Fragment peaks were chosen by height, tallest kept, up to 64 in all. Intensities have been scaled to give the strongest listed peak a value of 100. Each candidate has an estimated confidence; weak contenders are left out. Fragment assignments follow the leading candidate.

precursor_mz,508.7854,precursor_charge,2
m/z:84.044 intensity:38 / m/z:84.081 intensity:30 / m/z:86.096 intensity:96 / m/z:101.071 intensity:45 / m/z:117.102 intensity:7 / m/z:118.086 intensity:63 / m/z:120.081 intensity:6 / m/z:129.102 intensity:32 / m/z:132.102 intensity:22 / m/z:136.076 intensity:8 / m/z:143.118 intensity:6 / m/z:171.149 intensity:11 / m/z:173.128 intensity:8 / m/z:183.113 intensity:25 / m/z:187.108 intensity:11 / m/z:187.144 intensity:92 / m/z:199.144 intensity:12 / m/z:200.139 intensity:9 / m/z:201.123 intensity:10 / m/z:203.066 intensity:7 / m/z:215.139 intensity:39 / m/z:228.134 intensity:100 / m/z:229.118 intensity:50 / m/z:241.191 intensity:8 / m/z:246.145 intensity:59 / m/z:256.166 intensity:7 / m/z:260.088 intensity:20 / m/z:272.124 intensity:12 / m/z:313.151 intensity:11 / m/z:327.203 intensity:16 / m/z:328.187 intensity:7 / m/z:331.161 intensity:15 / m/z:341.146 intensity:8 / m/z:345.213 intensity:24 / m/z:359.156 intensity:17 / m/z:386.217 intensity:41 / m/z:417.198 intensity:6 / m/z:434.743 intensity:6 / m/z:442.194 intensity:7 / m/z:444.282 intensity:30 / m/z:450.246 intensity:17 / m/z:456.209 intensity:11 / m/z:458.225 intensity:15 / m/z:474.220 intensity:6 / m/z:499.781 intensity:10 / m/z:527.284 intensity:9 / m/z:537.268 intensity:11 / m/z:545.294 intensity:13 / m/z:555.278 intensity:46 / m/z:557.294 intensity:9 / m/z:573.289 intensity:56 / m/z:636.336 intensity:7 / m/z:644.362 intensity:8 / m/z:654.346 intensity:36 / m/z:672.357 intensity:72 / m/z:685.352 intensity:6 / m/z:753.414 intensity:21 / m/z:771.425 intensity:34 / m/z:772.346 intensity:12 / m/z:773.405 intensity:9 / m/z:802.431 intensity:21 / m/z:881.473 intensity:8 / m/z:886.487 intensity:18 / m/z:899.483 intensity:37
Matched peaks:
y1: 118.086
y2: 246.145
y3: 345.213
y4: 444.282
y8: 802.431
b2: 215.139
b4: 417.198
b5: 474.220
b6: 573.289
b7: 672.357
b8: 771.425
b9: 899.483
y2-H2O: 228.134
y2-NH3: 229.118
y3-H2O: 327.203
y3-NH3: 328.187
b5-H2O: 456.209
b6-H2O: 555.278
b7-H2O: 654.346
b8-H2O: 753.414
b9-H2O: 881.473
a2: 187.144
a6: 545.294
a7: 644.362
precursor-H2O^2: 499.781
int(VV-CO): 171.149
int(LS-CO): 173.128
int(LS-H2O): 183.113
int(VV): 199.144
int(LS): 201.123
int(SD): 203.066
int(GVV): 256.166
int(SDG): 260.088
int(DGV): 272.124
int(SDGV): 359.156
imm(Q-NH3): 84.044
imm(L/I): 86.096
imm(Q): 101.071
Plausible peptides:
* TLSDGVVVQV (almost certain)
Calculated monoisotopic mass: 1015.5550 Da; Explained intensity: 78%; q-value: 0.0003; Protein: Ras GTPase-activating protein-binding protein 2 (G3BP2, Q9UN86); Species: Homo sapiens; Neutral mass: 1015.556 Da

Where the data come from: Origin (species): Homo sapiens. The peptides went into the measurement without being digested by a protease. Instrument: Orbitrap Fusion (fragmentation by HCD).